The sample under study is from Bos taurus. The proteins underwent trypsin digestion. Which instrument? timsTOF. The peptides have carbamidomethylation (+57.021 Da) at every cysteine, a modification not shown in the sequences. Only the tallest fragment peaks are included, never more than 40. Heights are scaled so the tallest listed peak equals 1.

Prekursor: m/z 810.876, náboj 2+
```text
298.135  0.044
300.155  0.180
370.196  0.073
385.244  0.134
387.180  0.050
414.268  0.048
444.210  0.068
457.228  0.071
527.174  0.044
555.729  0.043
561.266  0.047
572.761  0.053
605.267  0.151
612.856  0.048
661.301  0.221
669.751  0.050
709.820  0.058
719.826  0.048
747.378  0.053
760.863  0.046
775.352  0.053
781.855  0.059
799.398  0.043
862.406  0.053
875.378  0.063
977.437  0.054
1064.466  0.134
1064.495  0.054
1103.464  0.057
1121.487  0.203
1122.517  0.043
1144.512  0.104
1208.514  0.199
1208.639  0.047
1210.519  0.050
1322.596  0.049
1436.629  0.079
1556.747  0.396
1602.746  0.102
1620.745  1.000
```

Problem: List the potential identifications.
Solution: ALDISGSDDEM[Oxidation]ARPK
Certainty: high

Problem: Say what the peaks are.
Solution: 747.378 (y6), 862.406 (y7), 977.437 (y8), 1064.466 (y9), 1121.487 (y10), 1208.514 (y11), 661.301 (y12++), 1436.629 (y13), 775.352 (y14++), 300.155 (b3), 1103.464 (y10-H2O), 1144.512 (y11-CH4SO), 709.820 (y13-H2O++), 1620.745 (precursor)

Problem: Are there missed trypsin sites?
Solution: No missed cleavages.

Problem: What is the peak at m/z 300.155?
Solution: Ion: b3. m/z: 300.155. Corresponds to the first 3 residues (ALD), charge 1+.

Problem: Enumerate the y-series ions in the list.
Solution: y6, y7, y8, y9, y10, y11, y12, y13 and y14.